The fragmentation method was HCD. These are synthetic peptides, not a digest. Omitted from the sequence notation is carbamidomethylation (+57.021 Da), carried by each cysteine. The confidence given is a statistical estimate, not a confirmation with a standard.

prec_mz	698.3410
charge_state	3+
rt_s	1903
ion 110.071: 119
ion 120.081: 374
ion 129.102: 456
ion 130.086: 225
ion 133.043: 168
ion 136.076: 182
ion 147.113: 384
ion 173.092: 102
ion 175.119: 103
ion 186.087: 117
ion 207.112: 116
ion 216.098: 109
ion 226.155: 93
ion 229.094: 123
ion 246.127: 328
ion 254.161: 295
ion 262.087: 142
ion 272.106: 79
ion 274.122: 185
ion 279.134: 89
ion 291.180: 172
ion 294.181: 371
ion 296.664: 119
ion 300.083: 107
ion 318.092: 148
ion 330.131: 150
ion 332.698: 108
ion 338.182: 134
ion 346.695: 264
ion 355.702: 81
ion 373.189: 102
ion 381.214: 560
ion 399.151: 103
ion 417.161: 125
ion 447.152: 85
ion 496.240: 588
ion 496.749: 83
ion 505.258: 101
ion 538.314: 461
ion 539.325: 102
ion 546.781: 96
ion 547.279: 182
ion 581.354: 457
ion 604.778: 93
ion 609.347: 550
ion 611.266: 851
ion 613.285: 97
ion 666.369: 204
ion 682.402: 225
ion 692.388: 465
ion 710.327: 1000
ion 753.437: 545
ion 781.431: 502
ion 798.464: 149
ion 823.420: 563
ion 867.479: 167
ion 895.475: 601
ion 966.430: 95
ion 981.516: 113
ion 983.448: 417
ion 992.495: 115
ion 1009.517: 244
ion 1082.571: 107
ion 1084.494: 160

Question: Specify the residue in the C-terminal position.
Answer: Lysine (K).

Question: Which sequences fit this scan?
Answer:
1) PRLGNATANNTCIVDDSFK [99%]

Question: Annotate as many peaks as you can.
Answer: 147.11 [y(1)] | 294.18 [y(2)] | 381.21 [y(3)] | 496.24 [y(4)] | 611.27 [y(5)] | 823.42 [y(7)] | 983.45 [y(8)] | 1084.49 [y(9)] | 254.16 [b(2)] | 538.31 [b(5)] | 609.35 [b(6)] | 355.70 [b(7)^2+] | 781.43 [b(8)] | 895.48 [b(9)] | 1009.52 [b(10)] | 505.26 [b(10)^2+] | 129.10 [y(1)-H2O] | 130.09 [y(1)-NH3] | 966.43 [y(8)-NH3] | 175.12 [b(3)-H2O^2+] | 296.66 [b(6)-NH3^2+] | 692.39 [b(7)-H2O] | 346.70 [b(7)-H2O^2+] | 992.50 [b(10)-NH3] | 496.75 [b(10)-NH3^2+] | 546.78 [b(11)-H2O^2+] | 581.35 [a(6)] | 753.44 [a(8)] | 867.48 [a(9)] | 981.52 [a(10)] | 173.09 [internal AT] | 186.09 [internal NA] | 216.10 [internal NT] | 229.09 [internal NN] | 246.13 [internal CI-CO] | 262.09 [internal TC] | 274.12 [internal CI] | 300.08 [internal DDS-H2O] | 318.09 [internal DDS] | 330.13 [internal VDD] | 373.19 [internal CIV] | 417.16 [internal VDDS] | 120.08 [immonium F] | 133.04 [immonium C(cam)]

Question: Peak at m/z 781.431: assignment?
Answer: The m/z 781.431 peak is b(8), meaning the first 8 residues (PRLGNATA), charge 1+.

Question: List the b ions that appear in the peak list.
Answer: b2, b5, b6, b7, b8, b9 and b10.

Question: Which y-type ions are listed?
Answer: y1, y2, y3, y4, y5, y7, y8 and y9.